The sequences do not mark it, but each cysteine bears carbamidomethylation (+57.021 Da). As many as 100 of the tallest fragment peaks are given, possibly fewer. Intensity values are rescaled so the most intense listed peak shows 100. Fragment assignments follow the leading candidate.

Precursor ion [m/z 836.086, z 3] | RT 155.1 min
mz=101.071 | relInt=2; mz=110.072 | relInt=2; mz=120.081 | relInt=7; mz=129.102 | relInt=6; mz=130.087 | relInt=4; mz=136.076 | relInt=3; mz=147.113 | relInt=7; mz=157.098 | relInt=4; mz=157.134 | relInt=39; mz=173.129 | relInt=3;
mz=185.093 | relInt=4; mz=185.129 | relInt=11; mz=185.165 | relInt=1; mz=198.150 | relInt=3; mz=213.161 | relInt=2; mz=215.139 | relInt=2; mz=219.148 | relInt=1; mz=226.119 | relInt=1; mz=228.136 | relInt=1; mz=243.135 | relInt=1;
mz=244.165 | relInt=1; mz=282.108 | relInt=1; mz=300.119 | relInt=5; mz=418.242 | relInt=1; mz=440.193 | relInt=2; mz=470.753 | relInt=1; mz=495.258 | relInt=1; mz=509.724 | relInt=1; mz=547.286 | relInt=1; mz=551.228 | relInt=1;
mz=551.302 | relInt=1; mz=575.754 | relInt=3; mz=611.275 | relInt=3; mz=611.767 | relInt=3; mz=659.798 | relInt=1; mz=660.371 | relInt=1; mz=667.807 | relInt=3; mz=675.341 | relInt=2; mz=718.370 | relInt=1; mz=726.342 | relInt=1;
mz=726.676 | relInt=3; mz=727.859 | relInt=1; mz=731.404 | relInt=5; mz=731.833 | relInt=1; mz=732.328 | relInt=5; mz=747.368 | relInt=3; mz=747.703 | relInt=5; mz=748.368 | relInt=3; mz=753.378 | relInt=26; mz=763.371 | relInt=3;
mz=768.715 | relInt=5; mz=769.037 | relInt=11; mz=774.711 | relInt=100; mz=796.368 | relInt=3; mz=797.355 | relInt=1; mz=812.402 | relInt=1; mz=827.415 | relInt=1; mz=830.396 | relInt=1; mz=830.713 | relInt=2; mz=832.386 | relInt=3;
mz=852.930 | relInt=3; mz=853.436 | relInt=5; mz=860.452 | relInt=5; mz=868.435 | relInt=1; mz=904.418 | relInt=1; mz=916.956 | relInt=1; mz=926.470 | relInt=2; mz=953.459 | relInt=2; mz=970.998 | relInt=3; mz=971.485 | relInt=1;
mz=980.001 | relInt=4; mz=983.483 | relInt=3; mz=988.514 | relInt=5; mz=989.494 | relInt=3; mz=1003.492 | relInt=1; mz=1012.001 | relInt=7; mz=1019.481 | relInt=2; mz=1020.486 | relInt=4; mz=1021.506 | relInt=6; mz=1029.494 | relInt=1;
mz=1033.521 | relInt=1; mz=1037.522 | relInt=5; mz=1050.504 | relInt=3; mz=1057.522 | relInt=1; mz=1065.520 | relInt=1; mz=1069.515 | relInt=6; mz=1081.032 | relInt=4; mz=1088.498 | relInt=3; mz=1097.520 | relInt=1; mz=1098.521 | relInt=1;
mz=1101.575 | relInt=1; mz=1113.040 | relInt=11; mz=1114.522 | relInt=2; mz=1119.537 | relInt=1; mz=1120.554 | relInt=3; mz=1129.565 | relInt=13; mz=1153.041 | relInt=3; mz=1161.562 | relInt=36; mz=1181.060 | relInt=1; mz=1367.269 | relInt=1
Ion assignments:
147.11: y1 +K
418.24: y3 +RD
547.29: y4 +E
660.37: y5 +L
731.40: y6 +A
860.45: y7 +E
988.51: y8 +Q
1101.58: y9 +L
551.30: y9²⁺
852.93: y15²⁺
926.47: y16²⁺ +F
983.48: y17²⁺ +N
1012.00: y18²⁺ +G
1069.52: y19²⁺ +D
1113.04: y20²⁺ +S
1161.56: y21²⁺ +P
774.71: y21³⁺
812.40: y22³⁺ +I
185.13: b2 +AI
667.81: b13²⁺
129.10: y1-H2O
130.09: y1-NH3
971.49: y8-NH3
980.00: y18-CH4SO²⁺
1003.49: y18-NH3²⁺
1037.52: y19-CH4SO²⁺
1081.03: y20-CH4SO²⁺
1129.57: y21-CH4SO²⁺
1153.04: y21-NH3²⁺
1114.52: b21-NH3²⁺
157.13: a2
830.40: parent-NH3³⁺
282.11: internal PSD-H2O
300.12: internal PSD
101.07: Imm-Q
120.08: Imm-F
853.44: y15²⁺+i
Ranked matches:
- AIPSDGNFAM[+15.9949]RASALQEALERDK (confidence 99%)
Modified residues: oxidation on M10
Chemical formula: C105H172N32O37S
Share of listed intensity explained: 65%
Protein: Aromatic-L-amino-acid decarboxylase (DDC, P20711)
Stretches of unproven order: A9-S13, R21-D22

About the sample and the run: The sample material stems from Homo sapiens. Conditions of this sample: method: Q Exactive, LC-MS/MS. enzyme=trypsin. The fragments were produced by HCD.